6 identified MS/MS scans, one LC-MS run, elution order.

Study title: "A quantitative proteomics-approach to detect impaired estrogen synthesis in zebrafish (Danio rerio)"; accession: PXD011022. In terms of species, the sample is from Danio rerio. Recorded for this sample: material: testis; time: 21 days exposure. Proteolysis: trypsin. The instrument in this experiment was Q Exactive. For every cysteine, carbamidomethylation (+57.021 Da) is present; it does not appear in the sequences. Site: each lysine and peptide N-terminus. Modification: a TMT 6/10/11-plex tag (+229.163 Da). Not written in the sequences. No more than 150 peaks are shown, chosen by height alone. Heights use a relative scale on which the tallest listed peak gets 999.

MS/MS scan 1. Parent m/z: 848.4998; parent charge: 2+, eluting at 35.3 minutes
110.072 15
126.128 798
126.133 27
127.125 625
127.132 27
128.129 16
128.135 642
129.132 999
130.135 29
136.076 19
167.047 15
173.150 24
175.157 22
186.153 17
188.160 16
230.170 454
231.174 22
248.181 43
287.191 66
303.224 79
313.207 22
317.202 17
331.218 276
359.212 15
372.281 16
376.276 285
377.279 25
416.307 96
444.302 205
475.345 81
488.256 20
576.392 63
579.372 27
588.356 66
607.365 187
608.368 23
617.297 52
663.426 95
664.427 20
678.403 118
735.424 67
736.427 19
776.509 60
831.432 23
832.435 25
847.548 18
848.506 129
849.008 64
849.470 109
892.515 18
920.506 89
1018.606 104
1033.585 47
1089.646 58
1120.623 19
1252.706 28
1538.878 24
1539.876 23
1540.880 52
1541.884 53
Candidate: TIYAGNALSTVK, 99%
PTMs: only the fixed ones; Monoisotopic mass: 1694.9973 Da; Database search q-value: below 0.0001; Protein: Electron transfer flavoprotein subunit alpha (etfa, Q7ZUS9); Order not shown by the fragments: N6-A7
Peak identities: 126.128 (tag reporter), 126.133 (tag reporter), 127.125 (tag reporter), 127.132 (tag reporter), 128.129 (tag reporter), 128.135 (tag reporter), 129.132 (tag reporter), 130.135 (tag reporter), 136.076 (imm. Y), 230.170 (intact tag), 231.174 (intact tag 13C), 303.224 (a1+), 331.218 (b1+), 376.276 (y1+), 377.279 (y1+ 13C), 416.307 (a2+), 444.302 (b2+), 475.345 (y2+), 576.392 (y3+), 579.372 (a3+), 607.365 (b3+), 608.368 (b3+ 13C), 663.426 (y4+), 664.427 (y4+ 13C), 678.403 (b4+), 735.424 (b5+), 736.427 (b5+ 13C), 776.509 (y5+), 832.435 (b6-NH3+), 848.506 (precursor++), 849.008 (precursor++ 13C), 892.515 (a7+), 920.506 (b7+), 1018.606 (y8+), 1033.585 (b8+), 1089.646 (y9+), 1120.623 (b9+), 1252.706 (y10+)

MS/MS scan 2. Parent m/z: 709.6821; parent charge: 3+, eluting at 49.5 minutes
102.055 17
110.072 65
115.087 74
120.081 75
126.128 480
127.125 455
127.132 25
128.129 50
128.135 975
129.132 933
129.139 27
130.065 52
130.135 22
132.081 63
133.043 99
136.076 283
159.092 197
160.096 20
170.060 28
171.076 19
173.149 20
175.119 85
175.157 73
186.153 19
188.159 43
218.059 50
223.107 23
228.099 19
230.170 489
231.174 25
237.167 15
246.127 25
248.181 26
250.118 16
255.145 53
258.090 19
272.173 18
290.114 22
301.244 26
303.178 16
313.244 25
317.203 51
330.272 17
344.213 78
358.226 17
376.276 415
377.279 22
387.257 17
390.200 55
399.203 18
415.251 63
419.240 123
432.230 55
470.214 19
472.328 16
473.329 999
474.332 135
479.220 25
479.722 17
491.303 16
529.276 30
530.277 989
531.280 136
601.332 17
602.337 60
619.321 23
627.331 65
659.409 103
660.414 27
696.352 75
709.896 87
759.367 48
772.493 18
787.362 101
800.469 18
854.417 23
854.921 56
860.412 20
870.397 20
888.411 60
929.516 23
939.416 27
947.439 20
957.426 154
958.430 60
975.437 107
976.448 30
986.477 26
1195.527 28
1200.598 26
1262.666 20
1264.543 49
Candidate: NADPCTSYGCLWPK, 99%
PTMs: only the fixed ones; Monoisotopic mass: 2126.0331 Da; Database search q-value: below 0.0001; Protein: Metalloendopeptidase (c6ast3, A0AB32TRG5); Order not shown by the fragments: Y8-G9
Peak identities: 126.128 (tag reporter), 127.125 (tag reporter), 127.132 (tag reporter), 128.129 (tag reporter), 128.135 (tag reporter), 129.132 (tag reporter), 129.139 (tag reporter), 130.135 (tag reporter), 133.043 (imm. C(cam)), 136.076 (imm. Y), 159.092 (imm. W), 160.096 (imm. W 13C), 218.059 (int(GC)), 230.170 (intact tag), 231.174 (intact tag 13C), 237.167 (y2++), 258.090 (int(PC)), 344.213 (b1+), 376.276 (y1+), 377.279 (y1+ 13C), 387.257 (a2+), 415.251 (b2+), 473.329 (y2+), 474.332 (y2+ 13C), 530.277 (b3+), 531.280 (b3+ 13C), 627.331 (b4+), 659.409 (y3+), 660.414 (y3+ 13C), 759.367 (a5+), 772.493 (y4+), 787.362 (b5+), 860.412 (a6+), 870.397 (b6-H2O+), 888.411 (b6+), 957.426 (b7-H2O+), 958.430 (b7-H2O+ 13C), 975.437 (b7+), 976.448 (b7+ 13C), 1195.527 (b9+)

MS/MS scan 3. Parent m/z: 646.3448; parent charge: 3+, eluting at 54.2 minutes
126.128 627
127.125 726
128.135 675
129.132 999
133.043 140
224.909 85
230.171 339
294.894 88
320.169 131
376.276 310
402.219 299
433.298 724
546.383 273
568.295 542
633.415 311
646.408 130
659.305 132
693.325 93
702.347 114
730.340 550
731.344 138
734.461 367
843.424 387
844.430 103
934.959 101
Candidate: GDPCALCSLTSIGK, 99%
PTMs: only the fixed ones; Monoisotopic mass: 1936.0164 Da; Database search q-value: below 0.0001; Protein: Macrophage migration inhibitory factor (mif, Q0ZBR7); Order not shown by the fragments: G1-D2, P3-C4, C7-L9
Peak identities: 126.128 (tag reporter), 127.125 (tag reporter), 128.135 (tag reporter), 129.132 (tag reporter), 133.043 (imm. C(cam)), 230.171 (intact tag), 376.276 (y1+), 402.219 (b2+), 433.298 (y2+), 546.383 (y3+), 633.415 (y4+), 659.305 (b4+), 702.347 (a5+), 730.340 (b5+), 731.344 (b5+ 13C), 734.461 (y5+), 843.424 (b6+), 844.430 (b6+ 13C)

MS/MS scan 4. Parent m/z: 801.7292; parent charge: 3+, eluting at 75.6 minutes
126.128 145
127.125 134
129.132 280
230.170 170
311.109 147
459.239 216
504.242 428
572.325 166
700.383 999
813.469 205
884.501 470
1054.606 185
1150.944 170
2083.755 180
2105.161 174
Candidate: NDLQLAVASEAENLSDAEER, 90%
PTMs: only the fixed ones; Monoisotopic mass: 2402.1764 Da; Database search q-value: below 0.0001; Order not shown by the fragments: N1-D2, V7-A8, S9-D16, A17-R20
Peak identities: 126.128 (tag reporter), 127.125 (tag reporter), 129.132 (tag reporter), 230.170 (intact tag), 459.239 (b2+), 504.242 (y4+), 572.325 (b3+), 700.383 (b4+), 813.469 (b5+), 884.501 (b6+), 1054.606 (b8+)

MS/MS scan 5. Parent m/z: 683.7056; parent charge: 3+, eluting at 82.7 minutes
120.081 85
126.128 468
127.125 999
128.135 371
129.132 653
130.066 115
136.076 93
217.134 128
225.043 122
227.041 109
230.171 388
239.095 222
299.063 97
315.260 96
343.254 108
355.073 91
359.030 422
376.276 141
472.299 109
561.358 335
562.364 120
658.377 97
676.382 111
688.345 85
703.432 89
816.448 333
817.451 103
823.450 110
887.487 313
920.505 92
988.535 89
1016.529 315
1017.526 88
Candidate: LEWTGAELPFDGQK, 99%
PTMs: only the fixed ones; Monoisotopic mass: 2048.0984 Da; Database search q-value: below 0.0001; Protein: Tudor domain-containing protein 1 (tdrd1, Q58EK5); Order not shown by the fragments: T4-G5, G12-Q13
Peak identities: 120.081 (imm. F), 126.128 (tag reporter), 127.125 (tag reporter), 128.135 (tag reporter), 129.132 (tag reporter), 230.171 (intact tag), 315.260 (a1+), 343.254 (b1+), 376.276 (y1+), 472.299 (b2+), 561.358 (y3+), 562.364 (y3+ 13C), 658.377 (b3+), 676.382 (y4+), 816.448 (b5+), 817.451 (b5+ 13C), 823.450 (y5+), 887.487 (b6+), 920.505 (y6+), 988.535 (a7+), 1016.529 (b7+), 1017.526 (b7+ 13C)

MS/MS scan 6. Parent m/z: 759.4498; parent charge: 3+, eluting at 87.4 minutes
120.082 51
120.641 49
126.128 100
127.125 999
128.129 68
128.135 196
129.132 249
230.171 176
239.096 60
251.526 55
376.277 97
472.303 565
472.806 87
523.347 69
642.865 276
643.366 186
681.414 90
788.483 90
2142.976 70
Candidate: LKGADPEDVIVSAFK, 90%
PTMs: only the fixed ones; Monoisotopic mass: 2275.3396 Da; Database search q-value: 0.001; Order not shown by the fragments: L1-D5, P6-D8, V9-V11, S12-A13
Peak identities: 120.082 (imm. F), 126.128 (tag reporter), 127.125 (tag reporter), 128.129 (tag reporter), 128.135 (tag reporter), 129.132 (tag reporter), 230.171 (intact tag), 376.277 (y1+), 472.303 (b5++), 472.806 (b5++ 13C), 523.347 (y2+), 642.865 (b8++), 643.366 (b8++ 13C), 681.414 (y4+)